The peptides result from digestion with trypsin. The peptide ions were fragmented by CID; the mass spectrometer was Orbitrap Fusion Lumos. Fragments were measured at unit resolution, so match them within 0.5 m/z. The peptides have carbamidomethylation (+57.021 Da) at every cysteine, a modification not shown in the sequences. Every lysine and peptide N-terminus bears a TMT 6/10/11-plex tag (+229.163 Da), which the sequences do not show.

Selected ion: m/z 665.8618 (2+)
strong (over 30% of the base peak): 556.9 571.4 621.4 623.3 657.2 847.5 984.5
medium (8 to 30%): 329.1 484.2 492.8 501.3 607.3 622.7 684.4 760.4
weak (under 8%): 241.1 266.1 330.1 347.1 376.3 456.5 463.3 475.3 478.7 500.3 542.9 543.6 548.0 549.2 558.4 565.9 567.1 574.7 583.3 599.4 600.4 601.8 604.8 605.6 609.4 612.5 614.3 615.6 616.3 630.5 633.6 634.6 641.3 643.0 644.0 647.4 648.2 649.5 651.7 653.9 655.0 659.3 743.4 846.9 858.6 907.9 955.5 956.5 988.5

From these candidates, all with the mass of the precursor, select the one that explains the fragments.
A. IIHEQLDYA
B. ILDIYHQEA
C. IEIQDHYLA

Result: B, ILDIYHQEA.

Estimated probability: 0.99
Peak labels: 329.1 = y3-18 | 347.1 = y3 | 456.5 = b2 | 484.2 = y4 | 492.8 = b6^2 | 556.9 = b7^2 | 571.4 = b3 | 621.4 = b8^2 | 647.4 = y5 | 657.2 = prec-18^2 | 684.4 = b4 | 743.4 = y6-17 | 760.4 = y6 | 847.5 = b5 | 984.5 = b6 | 988.5 = y8